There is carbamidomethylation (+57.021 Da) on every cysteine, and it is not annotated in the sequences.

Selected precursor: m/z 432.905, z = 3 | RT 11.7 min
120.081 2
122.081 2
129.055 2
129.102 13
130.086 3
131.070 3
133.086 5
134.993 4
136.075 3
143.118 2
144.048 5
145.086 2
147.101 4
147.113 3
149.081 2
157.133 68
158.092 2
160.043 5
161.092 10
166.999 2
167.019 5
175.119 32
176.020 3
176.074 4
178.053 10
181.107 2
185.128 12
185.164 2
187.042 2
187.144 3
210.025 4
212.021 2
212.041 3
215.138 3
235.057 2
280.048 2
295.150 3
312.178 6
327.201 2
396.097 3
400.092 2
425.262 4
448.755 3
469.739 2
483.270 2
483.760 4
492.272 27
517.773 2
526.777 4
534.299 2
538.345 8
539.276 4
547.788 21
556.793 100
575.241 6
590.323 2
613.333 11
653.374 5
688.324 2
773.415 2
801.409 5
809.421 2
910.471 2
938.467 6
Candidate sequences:
#1 AIESSRDLLHR: very high
Modified residues: none | Intensity explained: 64% | Backbone bonds with an ion: 9 of 10 | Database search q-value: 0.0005 | Source protein: Serine beta-lactamase-like protein LACTB, mitochondrial (Lactb, Q9EP89) | Residues: 105-115 | Organism: Mus musculus
Labelled peaks:
a2: 157.133
y1-NH3: 158.092
y1: 175.119
b2: 185.128
y2-NH3: 295.150
y2: 312.178
y3: 425.262
y7²⁺: 448.755
y8-H2O²⁺: 483.270
y8-NH3²⁺: 483.760
y8²⁺: 492.272
y4: 538.345
y9-H2O²⁺: 547.788
y9²⁺: 556.793
y10²⁺: 613.333
y5: 653.374

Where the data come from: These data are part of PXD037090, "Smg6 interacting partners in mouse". Sample: Mus musculus. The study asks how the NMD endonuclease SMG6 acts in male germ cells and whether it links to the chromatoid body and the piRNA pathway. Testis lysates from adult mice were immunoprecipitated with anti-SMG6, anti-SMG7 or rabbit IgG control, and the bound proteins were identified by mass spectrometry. Sample conditions: material: testis lysate; treatment: immunoprecipitation with anti-SMG7. Enzymatic digestion was performed using trypsin. Spectra were recorded on LTQ Orbitrap Elite using HCD fragmentation.